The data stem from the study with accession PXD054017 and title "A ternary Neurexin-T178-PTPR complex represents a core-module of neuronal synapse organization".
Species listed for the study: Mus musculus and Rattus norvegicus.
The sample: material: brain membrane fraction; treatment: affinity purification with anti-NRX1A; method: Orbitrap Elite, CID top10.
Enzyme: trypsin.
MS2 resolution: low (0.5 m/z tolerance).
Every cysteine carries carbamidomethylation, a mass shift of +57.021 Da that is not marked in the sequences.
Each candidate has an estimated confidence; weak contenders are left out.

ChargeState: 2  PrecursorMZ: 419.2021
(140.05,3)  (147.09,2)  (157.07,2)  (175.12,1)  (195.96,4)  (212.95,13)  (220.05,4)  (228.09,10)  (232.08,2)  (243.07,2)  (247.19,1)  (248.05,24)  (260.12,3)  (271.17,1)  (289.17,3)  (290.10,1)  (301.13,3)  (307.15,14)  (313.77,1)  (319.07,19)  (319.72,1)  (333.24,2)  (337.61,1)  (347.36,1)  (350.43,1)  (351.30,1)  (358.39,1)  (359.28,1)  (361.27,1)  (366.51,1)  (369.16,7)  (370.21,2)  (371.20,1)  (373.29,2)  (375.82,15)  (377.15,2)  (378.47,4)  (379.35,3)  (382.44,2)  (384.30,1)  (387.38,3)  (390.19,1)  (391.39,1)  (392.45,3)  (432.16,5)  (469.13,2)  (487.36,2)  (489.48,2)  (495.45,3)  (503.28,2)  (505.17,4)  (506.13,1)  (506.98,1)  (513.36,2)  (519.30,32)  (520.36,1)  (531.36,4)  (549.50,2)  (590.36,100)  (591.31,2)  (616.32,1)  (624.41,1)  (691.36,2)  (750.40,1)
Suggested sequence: SCALVCK
Confidence: confident, 99%
Modified residues: only the fixed ones
Molecular formula: C33H60N10O11S2
Monoisotopic mass: 836.3884 Da
Cleavages seen: 6 of 6
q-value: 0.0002
Assignments:
(140.05,3)(unknown)  (147.09,2)(y1)  (157.07,2)(unknown)  (175.12,1)(unknown)  (195.96,4)(unknown)  (212.95,13)(unknown)  (220.05,4)(a2)  (228.09,10)(unknown)  (232.08,2)(unknown)  (243.07,2)(unknown)  (247.19,1)(unknown)  (248.05,24)(b2)  (260.12,3)(y4 2+)  (271.17,1)(unknown)  (289.17,3)(y2-H2O)  (290.10,1)(unknown)  (301.13,3)(b3-H2O)  (307.15,14)(y2)  (313.77,1)(unknown)  (319.07,19)(b3)  (319.72,1)(unknown)  (333.24,2)(unknown)  (337.61,1)(unknown)  (347.36,1)(unknown)  (350.43,1)(unknown)  (351.30,1)(unknown)  (358.39,1)(unknown)  (359.28,1)(unknown)  (361.27,1)(unknown)  (366.51,1)(unknown)  (369.16,7)(unknown)  (370.21,2)(unknown)  (371.20,1)(unknown)  (373.29,2)(unknown)  (375.82,15)(y6 2+)  (377.15,2)(unknown)  (378.47,4)(unknown)  (379.35,3)(unknown)  (382.44,2)(unknown)  (384.30,1)(unknown)  (387.38,3)(unknown)  (390.19,1)(unknown)  (391.39,1)(unknown)  (392.45,3)(unknown)  (432.16,5)(b4)  (469.13,2)(unknown)  (487.36,2)(unknown)  (489.48,2)(unknown)  (495.45,3)(unknown)  (503.28,2)(unknown)  (505.17,4)(unknown)  (506.13,1)(unknown)  (506.98,1)(unknown)  (513.36,2)(b5-H2O)  (519.30,32)(y4)  (520.36,1)(y4 13C)  (531.36,4)(b5)  (549.50,2)(unknown)  (590.36,100)(y5)  (591.31,2)(y5 13C)  (616.32,1)(unknown)  (624.41,1)(unknown)  (691.36,2)(b6)  (750.40,1)(unknown)